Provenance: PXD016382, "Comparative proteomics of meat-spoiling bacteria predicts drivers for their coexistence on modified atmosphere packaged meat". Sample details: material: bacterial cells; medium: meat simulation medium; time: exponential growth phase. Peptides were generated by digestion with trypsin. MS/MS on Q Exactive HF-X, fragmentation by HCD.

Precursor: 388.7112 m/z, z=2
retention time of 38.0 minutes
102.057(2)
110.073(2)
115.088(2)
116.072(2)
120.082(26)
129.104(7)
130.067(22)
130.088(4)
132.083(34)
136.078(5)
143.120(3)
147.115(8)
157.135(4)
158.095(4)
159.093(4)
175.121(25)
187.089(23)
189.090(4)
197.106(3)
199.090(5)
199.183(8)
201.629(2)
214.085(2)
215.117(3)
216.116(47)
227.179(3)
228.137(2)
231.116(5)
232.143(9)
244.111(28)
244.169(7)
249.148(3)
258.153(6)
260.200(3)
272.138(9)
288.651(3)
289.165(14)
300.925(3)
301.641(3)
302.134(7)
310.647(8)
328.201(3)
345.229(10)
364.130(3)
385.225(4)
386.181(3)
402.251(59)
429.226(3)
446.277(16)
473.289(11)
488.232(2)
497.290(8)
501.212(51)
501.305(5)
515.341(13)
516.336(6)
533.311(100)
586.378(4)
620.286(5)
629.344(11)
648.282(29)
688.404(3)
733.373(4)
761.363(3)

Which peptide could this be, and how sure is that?
  GWSTLGR, 99%

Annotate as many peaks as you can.
y1+	175.12
y2+	232.14
y3+	345.23
y4+	446.28
y5+	533.31
b2+	244.11
y1-NH3+	158.10
y2-NH3+	215.12
y3-NH3+	328.20
y5-H2O++	258.15
a2+	216.12
imm. W	159.09
Likely co-fragmented peptide: GRGDDFIINR (3+), giving y2+ 289.17, b4+ 386.18, y3+ 402.25, b5+ 501.21, b6+ 648.28, b7+ 761.36